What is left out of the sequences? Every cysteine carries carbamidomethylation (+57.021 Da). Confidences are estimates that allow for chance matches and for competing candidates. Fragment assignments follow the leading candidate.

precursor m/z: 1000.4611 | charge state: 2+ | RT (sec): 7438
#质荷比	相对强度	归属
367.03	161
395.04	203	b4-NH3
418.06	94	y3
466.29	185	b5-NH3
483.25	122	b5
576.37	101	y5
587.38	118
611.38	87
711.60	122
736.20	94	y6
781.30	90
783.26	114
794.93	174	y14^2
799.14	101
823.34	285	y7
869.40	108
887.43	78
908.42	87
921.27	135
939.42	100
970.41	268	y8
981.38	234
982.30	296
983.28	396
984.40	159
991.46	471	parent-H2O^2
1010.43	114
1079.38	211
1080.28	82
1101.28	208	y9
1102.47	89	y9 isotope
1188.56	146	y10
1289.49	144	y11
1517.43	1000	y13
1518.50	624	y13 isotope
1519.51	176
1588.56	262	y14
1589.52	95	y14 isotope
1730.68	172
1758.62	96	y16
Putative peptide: QLGIAPMTSMFSCGTNER - secure
Modified residues: only the fixed ones
Chemical formula: C82H134N24O28S3
Share of listed intensity explained: 60%
Cleavages seen: 11 of 17
Source protein: Glucans biosynthesis protein D (mdoD, Q8X9V1)
Position in protein: 271-288
Protein's organism: Escherichia coli
Neutral mass: 1998.908 Da

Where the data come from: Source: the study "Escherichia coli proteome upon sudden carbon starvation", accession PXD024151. Sample source (organism): Escherichia coli. The sample: material: cells. The protein sample was treated with trypsin for digestion. Spectra were recorded on LTQ Orbitrap Elite using CID fragmentation. MS2 resolution: low (0.5 m/z tolerance).